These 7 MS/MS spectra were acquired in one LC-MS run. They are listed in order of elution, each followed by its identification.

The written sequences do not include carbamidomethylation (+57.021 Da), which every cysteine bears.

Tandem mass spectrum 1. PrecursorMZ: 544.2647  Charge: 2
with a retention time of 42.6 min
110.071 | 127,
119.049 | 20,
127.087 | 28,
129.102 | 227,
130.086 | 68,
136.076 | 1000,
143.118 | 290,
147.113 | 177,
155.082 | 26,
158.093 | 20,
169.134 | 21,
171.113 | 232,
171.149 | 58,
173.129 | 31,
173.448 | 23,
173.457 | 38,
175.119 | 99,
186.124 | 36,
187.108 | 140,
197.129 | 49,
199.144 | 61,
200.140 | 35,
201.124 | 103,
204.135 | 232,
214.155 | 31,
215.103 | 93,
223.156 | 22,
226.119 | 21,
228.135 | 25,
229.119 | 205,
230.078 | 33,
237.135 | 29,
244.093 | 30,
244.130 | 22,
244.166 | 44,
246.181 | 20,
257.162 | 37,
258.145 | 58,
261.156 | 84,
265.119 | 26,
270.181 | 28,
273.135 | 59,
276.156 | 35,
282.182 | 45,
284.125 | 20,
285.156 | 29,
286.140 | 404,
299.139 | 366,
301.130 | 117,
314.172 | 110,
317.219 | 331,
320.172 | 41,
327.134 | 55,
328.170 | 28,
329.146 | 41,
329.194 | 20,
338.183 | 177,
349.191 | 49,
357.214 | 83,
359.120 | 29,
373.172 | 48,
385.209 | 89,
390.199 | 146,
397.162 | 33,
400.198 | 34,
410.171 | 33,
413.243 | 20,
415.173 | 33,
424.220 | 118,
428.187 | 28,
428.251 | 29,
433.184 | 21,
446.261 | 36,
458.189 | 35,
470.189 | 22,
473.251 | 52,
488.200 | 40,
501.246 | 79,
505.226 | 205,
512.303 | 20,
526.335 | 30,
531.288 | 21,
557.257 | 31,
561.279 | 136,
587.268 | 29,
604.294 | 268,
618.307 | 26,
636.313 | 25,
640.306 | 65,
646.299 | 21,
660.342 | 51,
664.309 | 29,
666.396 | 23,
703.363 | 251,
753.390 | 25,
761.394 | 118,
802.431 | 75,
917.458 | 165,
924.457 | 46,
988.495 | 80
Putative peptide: YYTVHYNK
Confidence in the match: near certain
Close rivals: n/a
Order not shown by the fragments: none
Peaks accounted for: imm H at 110.071 | y1-H2O at 129.102 | y1-NH3 at 130.086 | imm Y at 136.076 | y1 at 147.113 | y2-NH3 at 244.130 | y2 at 261.156 | a2 at 299.139 | internal TVH-H2O at 320.172 | b2 at 327.134 | internal TVH at 338.183 | internal VHY at 400.198 | b3-H2O at 410.171 | internal HYN at 415.173 | y3 at 424.220 | internal YTVH at 501.246 | y4 at 561.279 | a5 at 636.313 | b5-H2O at 646.299 | y5 at 660.342 | b5 at 664.309 | y6 at 761.394 | y7 at 924.457
Further peaks fit a co-eluting peptide: VADVVVDNEK (2+, m/z 544.29): b2 at 171.113 | y2 at 276.156 | b3 at 286.140 | b4 at 385.209 | y3 at 390.199 | y4 at 505.226 | y5 at 604.294 | y6 at 703.363 | y7 at 802.431 | y8 at 917.458 | y9 at 988.495

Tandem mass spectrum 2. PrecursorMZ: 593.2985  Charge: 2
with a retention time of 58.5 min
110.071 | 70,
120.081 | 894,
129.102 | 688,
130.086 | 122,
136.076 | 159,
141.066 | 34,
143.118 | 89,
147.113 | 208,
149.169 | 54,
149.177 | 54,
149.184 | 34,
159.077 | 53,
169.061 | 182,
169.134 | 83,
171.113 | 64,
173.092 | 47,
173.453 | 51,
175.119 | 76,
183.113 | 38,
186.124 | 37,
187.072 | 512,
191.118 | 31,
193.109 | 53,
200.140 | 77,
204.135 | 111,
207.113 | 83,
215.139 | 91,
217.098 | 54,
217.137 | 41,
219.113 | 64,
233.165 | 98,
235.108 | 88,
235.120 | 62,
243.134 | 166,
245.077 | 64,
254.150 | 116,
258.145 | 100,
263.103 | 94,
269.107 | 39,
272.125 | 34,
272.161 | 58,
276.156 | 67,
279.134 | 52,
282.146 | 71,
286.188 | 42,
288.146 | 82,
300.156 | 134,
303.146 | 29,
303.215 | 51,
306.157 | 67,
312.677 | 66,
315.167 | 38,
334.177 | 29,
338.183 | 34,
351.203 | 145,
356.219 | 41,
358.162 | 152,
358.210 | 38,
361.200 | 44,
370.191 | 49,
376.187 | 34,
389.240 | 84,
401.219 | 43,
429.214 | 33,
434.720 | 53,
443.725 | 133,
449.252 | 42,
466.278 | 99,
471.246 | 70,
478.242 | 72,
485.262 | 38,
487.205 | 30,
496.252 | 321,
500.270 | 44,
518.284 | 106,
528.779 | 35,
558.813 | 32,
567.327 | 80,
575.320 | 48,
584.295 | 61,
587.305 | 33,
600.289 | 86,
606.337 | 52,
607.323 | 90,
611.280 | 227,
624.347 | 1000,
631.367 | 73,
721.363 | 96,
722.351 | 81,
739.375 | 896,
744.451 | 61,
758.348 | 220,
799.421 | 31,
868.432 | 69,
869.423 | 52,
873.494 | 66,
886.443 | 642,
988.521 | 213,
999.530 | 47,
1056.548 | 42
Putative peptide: EGLFDGTYRK
Confidence in the match: near certain
Close rivals: n/a
Order not shown by the fragments: none
Peaks accounted for: imm F at 120.081 | y1-H2O at 129.102 | y1-NH3 at 130.086 | imm Y at 136.076 | internal GL-CO at 143.118 | y1 at 147.113 | a2 at 159.077 | b2-H2O at 169.061 | internal GL at 171.113 | b2 at 187.072 | internal FD-CO at 235.108 | internal FD at 263.103 | a3 at 272.161 | b3-H2O at 282.146 | y2-NH3 at 286.188 | b3 at 300.156 | y2 at 303.215 | y5++ at 312.677 | y6++ at 370.191 | internal LFD at 376.187 | b4-H2O at 429.214 | y7-H2O++ at 434.720 | y7++ at 443.725 | y3-NH3 at 449.252 | y3 at 466.278 | internal GTYR at 478.242 | y8++ at 500.270 | y9++ at 528.779 | y4 at 567.327 | parent-H2O++ at 584.295 | y5-H2O at 606.337 | y5-NH3 at 607.323 | y5 at 624.347 | y6-H2O at 721.363 | y6-NH3 at 722.351 | y6 at 739.375 | y7-H2O at 868.432 | y7-NH3 at 869.423 | y7 at 886.443 | y8 at 999.530 | y9 at 1056.548

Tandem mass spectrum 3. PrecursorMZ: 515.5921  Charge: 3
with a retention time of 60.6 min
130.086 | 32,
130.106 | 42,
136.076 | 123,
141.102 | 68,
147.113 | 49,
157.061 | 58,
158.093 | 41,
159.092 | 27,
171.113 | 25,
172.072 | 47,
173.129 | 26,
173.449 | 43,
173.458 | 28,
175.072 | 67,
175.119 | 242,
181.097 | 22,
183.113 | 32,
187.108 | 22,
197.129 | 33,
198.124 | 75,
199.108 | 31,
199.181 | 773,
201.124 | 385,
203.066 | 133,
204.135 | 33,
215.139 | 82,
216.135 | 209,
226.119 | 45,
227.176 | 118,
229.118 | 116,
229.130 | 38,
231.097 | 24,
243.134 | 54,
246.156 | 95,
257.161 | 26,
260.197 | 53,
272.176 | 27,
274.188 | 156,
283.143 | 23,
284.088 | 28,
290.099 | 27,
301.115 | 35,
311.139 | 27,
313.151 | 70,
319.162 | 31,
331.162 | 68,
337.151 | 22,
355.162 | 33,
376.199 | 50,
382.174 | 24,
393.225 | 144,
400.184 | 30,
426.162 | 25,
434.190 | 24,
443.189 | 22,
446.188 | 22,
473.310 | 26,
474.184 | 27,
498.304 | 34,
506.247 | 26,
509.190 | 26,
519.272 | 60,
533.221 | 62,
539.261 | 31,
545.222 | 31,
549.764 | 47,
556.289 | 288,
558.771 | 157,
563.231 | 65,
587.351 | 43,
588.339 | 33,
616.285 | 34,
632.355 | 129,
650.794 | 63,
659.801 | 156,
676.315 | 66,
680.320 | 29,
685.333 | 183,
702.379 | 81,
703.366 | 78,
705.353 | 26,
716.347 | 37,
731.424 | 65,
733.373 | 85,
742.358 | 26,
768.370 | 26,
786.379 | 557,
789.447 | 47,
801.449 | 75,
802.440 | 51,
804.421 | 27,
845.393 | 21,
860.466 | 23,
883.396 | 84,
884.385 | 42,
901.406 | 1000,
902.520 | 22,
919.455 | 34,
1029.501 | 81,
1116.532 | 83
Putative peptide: LISDSKDTEYFAR
Confidence in the match: near certain
Close rivals: n/a
Order not shown by the fragments: none
Peaks accounted for: imm Y at 136.076 | y1-NH3 at 158.093 | internal IS-CO at 173.129 | internal SD-CO at 175.072 | y1 at 175.119 | internal IS-H2O at 183.113 | internal SK-H2O at 198.124 | a2 at 199.181 | internal IS at 201.124 | internal SD at 203.066 | internal SK at 216.135 | b2 at 227.176 | y2-NH3 at 229.130 | internal TE at 231.097 | y2 at 246.156 | internal YF-CO at 283.143 | internal SDS at 290.099 | internal YF at 311.139 | internal DSK-H2O at 313.151 | internal DSK at 331.162 | y3-NH3 at 376.199 | internal YFA at 382.174 | y3 at 393.225 | internal DSKD at 446.188 | y8-H2O++ at 506.247 | internal DTEY at 509.190 | y4-NH3 at 539.261 | y9-H2O++ at 549.764 | y4 at 556.289 | y9++ at 558.771 | y10++ at 616.285 | y11-H2O++ at 650.794 | y11++ at 659.801 | y5 at 685.333 | y12++ at 716.347 | b7-NH3 at 742.358 | y6-H2O at 768.370 | y6 at 786.379 | y7-H2O at 883.396 | y7-NH3 at 884.385 | y7 at 901.406 | y8 at 1029.501 | y9 at 1116.532
Further peaks fit a co-eluting peptide: DLVDNGGVIK (2+, m/z 515.28): y1 at 147.113 | b2 at 229.118 | y2 at 260.197 | y5 at 473.310 | y6 at 587.351 | y7 at 702.379 | y8 at 801.449

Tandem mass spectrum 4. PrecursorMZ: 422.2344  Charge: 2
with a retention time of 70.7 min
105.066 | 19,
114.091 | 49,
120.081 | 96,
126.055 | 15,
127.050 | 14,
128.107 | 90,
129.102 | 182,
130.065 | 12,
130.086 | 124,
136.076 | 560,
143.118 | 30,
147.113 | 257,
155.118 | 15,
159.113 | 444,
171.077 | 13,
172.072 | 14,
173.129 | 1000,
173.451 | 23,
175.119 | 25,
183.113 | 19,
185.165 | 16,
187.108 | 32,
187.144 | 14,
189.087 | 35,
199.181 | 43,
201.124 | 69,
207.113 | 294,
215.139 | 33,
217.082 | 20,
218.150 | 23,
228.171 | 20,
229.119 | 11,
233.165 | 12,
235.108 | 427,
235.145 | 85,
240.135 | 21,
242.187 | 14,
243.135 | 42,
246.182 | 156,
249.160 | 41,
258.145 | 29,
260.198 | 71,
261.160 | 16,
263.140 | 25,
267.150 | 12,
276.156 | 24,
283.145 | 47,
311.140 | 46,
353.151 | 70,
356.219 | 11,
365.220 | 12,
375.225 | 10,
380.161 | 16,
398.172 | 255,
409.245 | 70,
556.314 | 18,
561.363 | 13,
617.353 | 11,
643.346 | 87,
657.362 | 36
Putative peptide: SISFYVK
Confidence in the match: very likely
Close rivals: n/a
Order not shown by the fragments: S1-I2
Peaks accounted for: imm F at 120.081 | y1-H2O at 129.102 | y1-NH3 at 130.086 | imm Y at 136.076 | y1 at 147.113 | a2 at 173.129 | b2-H2O at 183.113 | b2 at 201.124 | internal SF-CO at 207.113 | y2-H2O at 228.171 | internal SF at 235.108 | internal YV-CO at 235.145 | y2 at 246.182 | internal YV at 263.140 | internal FY-CO at 283.145 | internal FY at 311.140 | internal SFY-H2O at 380.161 | internal SFY at 398.172 | y3 at 409.245 | y4 at 556.314 | y5 at 643.346

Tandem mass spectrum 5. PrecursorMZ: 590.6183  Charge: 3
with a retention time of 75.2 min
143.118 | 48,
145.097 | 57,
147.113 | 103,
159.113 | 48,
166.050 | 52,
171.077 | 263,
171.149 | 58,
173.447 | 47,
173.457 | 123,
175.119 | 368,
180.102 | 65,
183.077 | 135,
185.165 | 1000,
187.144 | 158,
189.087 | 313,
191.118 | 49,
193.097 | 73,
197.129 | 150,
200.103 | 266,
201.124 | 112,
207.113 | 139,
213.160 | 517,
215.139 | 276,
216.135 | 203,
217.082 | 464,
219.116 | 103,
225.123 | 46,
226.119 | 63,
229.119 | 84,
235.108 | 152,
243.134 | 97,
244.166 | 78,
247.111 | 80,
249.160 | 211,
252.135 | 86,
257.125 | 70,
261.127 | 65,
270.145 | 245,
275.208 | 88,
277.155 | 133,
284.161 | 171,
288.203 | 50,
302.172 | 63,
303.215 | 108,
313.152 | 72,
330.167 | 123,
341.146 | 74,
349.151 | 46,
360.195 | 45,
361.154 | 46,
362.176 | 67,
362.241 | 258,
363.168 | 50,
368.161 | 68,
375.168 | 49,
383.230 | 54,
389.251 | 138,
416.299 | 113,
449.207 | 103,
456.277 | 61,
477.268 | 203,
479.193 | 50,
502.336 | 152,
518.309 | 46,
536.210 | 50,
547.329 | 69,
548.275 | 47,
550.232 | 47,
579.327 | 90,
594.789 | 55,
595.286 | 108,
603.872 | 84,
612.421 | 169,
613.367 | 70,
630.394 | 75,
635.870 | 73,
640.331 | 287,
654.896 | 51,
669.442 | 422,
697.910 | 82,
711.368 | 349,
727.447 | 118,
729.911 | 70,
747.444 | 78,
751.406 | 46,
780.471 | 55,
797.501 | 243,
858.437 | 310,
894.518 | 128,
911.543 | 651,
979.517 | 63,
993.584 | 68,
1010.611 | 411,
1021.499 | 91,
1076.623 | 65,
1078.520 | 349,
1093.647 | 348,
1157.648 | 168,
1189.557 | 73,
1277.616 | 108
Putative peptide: TDLYAQGYFAYDSKK
Confidence in the match: near certain
Close rivals: n/a
Order not shown by the fragments: T1-D2, A5-Q6
Peaks accounted for: y1 at 147.113 | a2 at 189.087 | b2 at 217.082 | internal AQG at 257.125 | y2 at 275.208 | a3 at 302.172 | b3 at 330.167 | internal QGY at 349.151 | y3 at 362.241 | internal YAQ at 363.168 | internal GYF at 368.161 | y4 at 477.268 | y10-H2O++ at 594.789 | y10-NH3++ at 595.286 | y5 at 640.331 | y6 at 711.368 | y7 at 858.437 | y8 at 1021.499 | y9 at 1078.520 | y10-NH3 at 1189.557 | y11 at 1277.616
Further peaks fit a co-eluting peptide: LVVSTIM(+15.99)VNQGPVLKR (3+, m/z 590.68): y1 at 175.119 | b2 at 213.160 | y2 at 303.215 | y3 at 416.299 | y5 at 612.421 | y6 at 669.442 | y7 at 797.501 | y8 at 911.543 | y9 at 1010.611 | y10 at 1157.648

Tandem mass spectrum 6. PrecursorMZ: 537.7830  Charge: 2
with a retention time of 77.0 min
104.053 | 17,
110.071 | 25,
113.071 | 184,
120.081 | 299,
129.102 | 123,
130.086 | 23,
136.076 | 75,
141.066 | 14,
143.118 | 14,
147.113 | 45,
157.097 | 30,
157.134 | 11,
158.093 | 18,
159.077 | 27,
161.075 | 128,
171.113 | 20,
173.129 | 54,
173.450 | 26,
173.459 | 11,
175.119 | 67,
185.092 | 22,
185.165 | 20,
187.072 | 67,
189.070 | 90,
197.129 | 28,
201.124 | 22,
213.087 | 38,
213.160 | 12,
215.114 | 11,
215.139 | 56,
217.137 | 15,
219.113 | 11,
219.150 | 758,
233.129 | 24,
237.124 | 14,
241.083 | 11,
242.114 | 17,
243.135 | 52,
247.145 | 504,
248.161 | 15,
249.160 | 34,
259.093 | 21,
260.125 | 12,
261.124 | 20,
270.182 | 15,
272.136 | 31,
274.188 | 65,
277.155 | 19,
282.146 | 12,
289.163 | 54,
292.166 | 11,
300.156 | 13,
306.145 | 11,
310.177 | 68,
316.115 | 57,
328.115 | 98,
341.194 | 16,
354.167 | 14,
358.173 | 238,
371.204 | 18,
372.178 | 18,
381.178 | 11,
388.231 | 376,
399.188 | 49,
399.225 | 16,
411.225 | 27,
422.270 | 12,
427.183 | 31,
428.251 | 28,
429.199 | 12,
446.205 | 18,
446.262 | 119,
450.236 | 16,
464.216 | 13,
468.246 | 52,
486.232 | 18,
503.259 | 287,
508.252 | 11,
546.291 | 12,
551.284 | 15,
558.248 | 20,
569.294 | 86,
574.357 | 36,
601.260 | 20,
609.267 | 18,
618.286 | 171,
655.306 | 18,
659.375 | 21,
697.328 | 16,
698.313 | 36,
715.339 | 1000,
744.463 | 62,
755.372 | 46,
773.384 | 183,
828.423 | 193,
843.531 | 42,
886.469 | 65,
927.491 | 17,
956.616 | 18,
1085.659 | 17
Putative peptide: FVIPDDVGGR
Confidence in the match: near certain
Close rivals: n/a
Order not shown by the fragments: none
Peaks accounted for: imm F at 120.081 | y1-NH3 at 158.093 | y1 at 175.119 | internal PD-CO at 185.092 | internal VI-CO at 185.165 | internal PD at 213.087 | internal VI at 213.160 | y2-NH3 at 215.114 | a2 at 219.150 | b2 at 247.145 | y3-NH3 at 272.136 | y3 at 289.163 | internal PDD at 328.115 | y7++ at 358.173 | y4-NH3 at 371.204 | y4 at 388.231 | internal PDDV at 427.183 | y5-NH3 at 486.232 | y5 at 503.259 | y6-NH3 at 601.260 | y6 at 618.286 | y7-H2O at 697.328 | y7-NH3 at 698.313 | y7 at 715.339 | y8 at 828.423 | y9 at 927.491
Further peaks fit a co-eluting peptide: VGEEIEIVGIKPTTK (3+, m/z 538.31): y1 at 147.113 | b2 at 157.097 | y2 at 248.161 | y4 at 446.262 | y5 at 574.357 | y7 at 744.463 | y8 at 843.531 | y9 at 956.616 | y10 at 1085.659

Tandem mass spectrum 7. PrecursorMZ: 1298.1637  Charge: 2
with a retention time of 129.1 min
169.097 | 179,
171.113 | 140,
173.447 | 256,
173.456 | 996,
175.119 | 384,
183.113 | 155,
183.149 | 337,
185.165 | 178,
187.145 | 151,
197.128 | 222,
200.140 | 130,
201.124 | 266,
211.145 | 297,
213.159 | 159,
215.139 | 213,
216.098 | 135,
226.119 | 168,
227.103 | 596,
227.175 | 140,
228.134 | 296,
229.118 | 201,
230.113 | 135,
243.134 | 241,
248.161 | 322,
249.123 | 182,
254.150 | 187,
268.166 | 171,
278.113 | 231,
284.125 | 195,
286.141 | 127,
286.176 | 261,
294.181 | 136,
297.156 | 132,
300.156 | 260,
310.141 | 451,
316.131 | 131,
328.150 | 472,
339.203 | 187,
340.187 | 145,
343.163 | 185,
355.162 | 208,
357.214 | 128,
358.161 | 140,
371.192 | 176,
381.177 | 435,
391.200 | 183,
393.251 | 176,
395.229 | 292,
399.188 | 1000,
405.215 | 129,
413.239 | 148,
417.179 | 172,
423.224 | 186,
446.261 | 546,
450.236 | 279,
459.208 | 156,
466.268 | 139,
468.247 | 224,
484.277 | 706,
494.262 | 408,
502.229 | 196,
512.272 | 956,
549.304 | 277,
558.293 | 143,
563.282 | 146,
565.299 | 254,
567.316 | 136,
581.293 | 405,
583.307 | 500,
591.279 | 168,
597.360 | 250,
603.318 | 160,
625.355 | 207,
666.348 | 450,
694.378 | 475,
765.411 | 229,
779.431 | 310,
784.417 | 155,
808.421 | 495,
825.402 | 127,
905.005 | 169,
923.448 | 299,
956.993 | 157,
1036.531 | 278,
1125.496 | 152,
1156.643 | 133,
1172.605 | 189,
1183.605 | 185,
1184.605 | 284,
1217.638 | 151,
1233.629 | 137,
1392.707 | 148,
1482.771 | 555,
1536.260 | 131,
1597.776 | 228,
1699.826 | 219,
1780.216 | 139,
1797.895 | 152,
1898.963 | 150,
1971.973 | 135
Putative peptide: IPETALSTVTNGEVFLDNLGEFTK
Confidence in the match: near certain
Close rivals: n/a
Order not shown by the fragments: I1-P2, T4-A5, S7-V14, G20-E21, T23-K24
Peaks accounted for: a2 at 183.149 | b2 at 211.145 | y2 at 248.161 | internal TAL-H2O at 268.166 | internal GEV at 286.141 | internal TAL at 286.176 | internal LGE at 300.156 | internal PET-H2O at 310.141 | internal PET at 328.150 | b3 at 340.187 | internal LDN at 343.163 | y3 at 395.229 | internal PETA at 399.188 | b4-H2O at 423.224 | a5 at 484.277 | b5-H2O at 494.262 | b5 at 512.272 | y5-H2O at 563.282 | y5 at 581.293 | a6 at 597.360 | b6 at 625.355 | y6 at 694.378 | y7 at 808.421 | y8 at 923.448 | y9 at 1036.531 | y10 at 1183.605

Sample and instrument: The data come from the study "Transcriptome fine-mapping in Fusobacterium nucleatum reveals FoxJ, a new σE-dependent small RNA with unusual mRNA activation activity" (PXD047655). Material from Fusobacterium nucleatum subsp. nucleatum ATCC 23726 was analysed. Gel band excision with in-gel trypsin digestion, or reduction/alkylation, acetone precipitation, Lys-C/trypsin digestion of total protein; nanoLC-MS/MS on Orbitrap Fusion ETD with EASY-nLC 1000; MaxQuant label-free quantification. Experimental condition: strain: ATCC 23726; material: cells; genome: NZ_CP028109.1. The protein sample was treated with trypsin for digestion. Acquisition: HCD on Orbitrap Fusion.